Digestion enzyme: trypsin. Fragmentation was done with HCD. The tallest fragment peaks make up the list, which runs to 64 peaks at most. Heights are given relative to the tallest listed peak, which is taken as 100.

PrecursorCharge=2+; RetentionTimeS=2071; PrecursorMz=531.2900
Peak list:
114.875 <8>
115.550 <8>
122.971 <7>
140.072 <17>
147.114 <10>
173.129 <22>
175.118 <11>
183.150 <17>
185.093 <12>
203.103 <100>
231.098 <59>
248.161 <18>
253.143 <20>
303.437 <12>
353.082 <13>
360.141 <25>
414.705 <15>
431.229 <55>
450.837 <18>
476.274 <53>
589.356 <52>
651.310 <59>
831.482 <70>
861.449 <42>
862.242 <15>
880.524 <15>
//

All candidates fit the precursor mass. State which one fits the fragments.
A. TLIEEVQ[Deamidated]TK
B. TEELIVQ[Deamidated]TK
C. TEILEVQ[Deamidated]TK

TEELIVQ[Deamidated]TK, choice B. Count the b and y ions that match: 3 for A, 7 for B and 5 for C.

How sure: very high
Peak identities:
- 147.11: y_1
- 203.10: a_2
- 231.10: b_2
- 248.16: y_2
- 360.14: b_3
- 476.27: y_4
- 589.36: y_5
- 831.48: y_7